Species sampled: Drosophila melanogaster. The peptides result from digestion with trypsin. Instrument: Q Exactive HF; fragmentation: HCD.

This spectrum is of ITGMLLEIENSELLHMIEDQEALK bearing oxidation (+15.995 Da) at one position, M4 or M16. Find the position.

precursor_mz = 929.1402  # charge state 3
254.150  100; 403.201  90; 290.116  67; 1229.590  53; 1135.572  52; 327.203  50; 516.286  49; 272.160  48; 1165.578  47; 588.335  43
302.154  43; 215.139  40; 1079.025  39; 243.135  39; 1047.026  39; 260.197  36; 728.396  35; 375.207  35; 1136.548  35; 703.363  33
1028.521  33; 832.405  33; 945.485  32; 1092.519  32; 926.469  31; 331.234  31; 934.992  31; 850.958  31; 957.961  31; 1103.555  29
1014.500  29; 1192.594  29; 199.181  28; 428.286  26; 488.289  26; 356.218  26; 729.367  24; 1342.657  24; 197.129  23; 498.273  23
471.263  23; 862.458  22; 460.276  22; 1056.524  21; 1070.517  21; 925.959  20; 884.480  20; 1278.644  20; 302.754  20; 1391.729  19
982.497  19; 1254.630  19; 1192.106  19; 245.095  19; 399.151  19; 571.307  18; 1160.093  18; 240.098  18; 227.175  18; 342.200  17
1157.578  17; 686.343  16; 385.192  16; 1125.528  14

The location is M16: ITGMLLEIENSELLHM(ox)IEDQEALK. Ion evidence (b4 at 403.201, y19++ at 1135.572 and y10 at 1229.590) fits M16, not M4.

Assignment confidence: 0.99
Fragment annotation:
y2	260.197
y3	331.234
y4	460.276
y5	588.335
y6	703.363
y7	832.405
y8	945.485
y9	1092.519
y10	1229.590
y11	1342.657
y16++	957.961
y17++	1014.500
y18++	1079.025
y19++	1135.572
y20++	1192.106
b2	215.139
b3	272.160
b4	403.201
b5	516.286
y5-NH3	571.307
y6-NH3	686.343
y9-CH4SO	1028.521
y10-CH4SO	1165.578
y16-CH4SO++	925.959
y17-CH4SO++	982.497
y18-CH4SO++	1047.026
y18-NH3++	1070.517
b2-H2O	197.129
b3-H2O	254.150
b4-H2O	385.192
b5-H2O	498.273
a4	375.207
a5	488.289
internal-LL-CO	199.181
internal-LL	227.175
internal-LE	243.135
internal-TGM	290.116
internal-GML	302.154
internal-LLE	356.218